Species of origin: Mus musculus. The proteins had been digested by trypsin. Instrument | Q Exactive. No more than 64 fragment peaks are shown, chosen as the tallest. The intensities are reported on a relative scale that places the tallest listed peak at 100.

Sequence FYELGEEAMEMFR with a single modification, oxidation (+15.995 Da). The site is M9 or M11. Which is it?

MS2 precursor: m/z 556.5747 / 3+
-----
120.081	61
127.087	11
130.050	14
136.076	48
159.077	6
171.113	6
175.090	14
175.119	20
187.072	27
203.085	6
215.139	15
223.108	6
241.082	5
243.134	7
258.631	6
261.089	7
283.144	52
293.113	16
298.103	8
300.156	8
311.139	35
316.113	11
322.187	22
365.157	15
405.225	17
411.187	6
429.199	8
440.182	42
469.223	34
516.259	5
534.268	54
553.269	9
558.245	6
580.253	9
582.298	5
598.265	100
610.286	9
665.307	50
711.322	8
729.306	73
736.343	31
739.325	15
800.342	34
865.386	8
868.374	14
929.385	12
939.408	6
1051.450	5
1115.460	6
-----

Localized to M11: FYELGEEAMEM[+15.9949]FR. The ions y3+ at 469.223 and y4+ at 598.265 fit M11 and not M9.

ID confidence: 0.99
Fragment matches: 120.08 -> immonium F, 136.08 -> immonium Y, 159.08 -> int. GE-CO, 171.11 -> int. LG, 175.09 -> int. AM-CO, 175.12 -> y1+, 187.07 -> int. GE, 203.09 -> int. AM, 215.14 -> int. EL-CO, 243.13 -> int. EL, 261.09 -> int. ME, 283.14 -> a2+, 293.11 -> int. YE, 298.10 -> int. GEE-H2O, 300.16 -> int. ELG, 311.14 -> b2+, 316.11 -> int. GEE, 322.19 -> y2+, 365.16 -> y5++, 405.23 -> y3-CH4SO+, 429.20 -> int. ELGE, 440.18 -> b3+, 469.22 -> y3+, 534.27 -> y4-CH4SO+, 553.27 -> b4+, 580.25 -> y4-H2O+, 598.27 -> y4+, 610.29 -> b5+, 665.31 -> y5-CH4SO+, 729.31 -> y5+, 736.34 -> y6-CH4SO+, 739.33 -> b6+, 800.34 -> y6+, 865.39 -> y7-CH4SO+, 868.37 -> b7+, 929.39 -> y7+, 939.41 -> b8+, 1051.45 -> y9-CH4SO+, 1115.46 -> y9+